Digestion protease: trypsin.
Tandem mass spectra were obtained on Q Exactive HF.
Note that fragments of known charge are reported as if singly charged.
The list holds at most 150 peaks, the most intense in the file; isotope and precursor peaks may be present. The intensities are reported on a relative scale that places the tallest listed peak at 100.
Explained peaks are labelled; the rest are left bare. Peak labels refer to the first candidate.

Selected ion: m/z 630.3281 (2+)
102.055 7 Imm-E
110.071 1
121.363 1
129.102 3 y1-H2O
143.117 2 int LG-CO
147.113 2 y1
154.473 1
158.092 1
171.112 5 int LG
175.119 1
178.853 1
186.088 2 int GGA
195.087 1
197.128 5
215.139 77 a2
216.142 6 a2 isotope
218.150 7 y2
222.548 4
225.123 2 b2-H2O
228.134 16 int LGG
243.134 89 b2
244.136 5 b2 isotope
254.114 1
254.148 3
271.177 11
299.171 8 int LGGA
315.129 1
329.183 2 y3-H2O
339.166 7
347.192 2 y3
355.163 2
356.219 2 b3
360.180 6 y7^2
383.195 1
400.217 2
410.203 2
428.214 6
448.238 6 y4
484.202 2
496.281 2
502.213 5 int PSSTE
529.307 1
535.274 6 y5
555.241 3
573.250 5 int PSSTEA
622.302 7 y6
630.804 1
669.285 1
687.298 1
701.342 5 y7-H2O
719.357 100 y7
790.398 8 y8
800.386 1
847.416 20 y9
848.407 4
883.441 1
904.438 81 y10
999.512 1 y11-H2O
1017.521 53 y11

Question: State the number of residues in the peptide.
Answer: Length: 13 residues.

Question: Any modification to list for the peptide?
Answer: None to report.

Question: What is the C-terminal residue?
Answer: K, that is, lysine.

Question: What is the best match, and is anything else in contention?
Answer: LELGGAPSSTEAK
Reliability: confident

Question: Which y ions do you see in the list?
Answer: y1, y2, y3, y4, y5, y6, y7, y8, y9, y10 and y11.

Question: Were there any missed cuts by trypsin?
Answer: No missed cleavages.